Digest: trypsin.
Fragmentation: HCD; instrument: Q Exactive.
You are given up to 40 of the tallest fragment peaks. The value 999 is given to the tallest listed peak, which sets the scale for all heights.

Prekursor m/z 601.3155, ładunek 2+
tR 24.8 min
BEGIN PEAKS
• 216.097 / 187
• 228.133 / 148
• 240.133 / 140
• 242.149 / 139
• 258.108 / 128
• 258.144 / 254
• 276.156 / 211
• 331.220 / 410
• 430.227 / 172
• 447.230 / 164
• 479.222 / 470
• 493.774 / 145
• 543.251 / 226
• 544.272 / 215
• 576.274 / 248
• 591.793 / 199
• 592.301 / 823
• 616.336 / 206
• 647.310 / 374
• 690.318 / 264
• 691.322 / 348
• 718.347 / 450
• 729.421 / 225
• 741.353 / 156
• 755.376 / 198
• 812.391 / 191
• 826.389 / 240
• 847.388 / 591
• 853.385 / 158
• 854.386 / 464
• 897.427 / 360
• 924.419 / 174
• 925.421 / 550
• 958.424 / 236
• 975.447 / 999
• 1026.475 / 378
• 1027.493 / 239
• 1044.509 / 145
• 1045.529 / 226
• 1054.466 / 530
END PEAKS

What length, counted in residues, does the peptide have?
11 residues in total.

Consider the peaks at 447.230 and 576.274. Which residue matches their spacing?
The distance between the peaks is 129.044, which fits the residue mass of glutamate (E), 129.043.

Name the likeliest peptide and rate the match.
IIQEAAEQSGR 90%

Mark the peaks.
mz,ion
447.230,y4
479.222,y9-H2O 2+
576.274,y5
592.301,prec-H2O 2+
647.310,y6
718.347,y7
847.388,y8
958.424,y9-NH3
975.447,y9

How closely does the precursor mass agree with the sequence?
The theoretical value, m/z 601.3122, yields a relative error of +5.5 ppm.

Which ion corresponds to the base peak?
m/z 975.447 corresponds to y9, i.e. the last 9 residues (QEAAEQSGR), charge 1+.

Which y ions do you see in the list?
y4, y5, y6, y7, y8 and y9.

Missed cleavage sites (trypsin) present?
None present.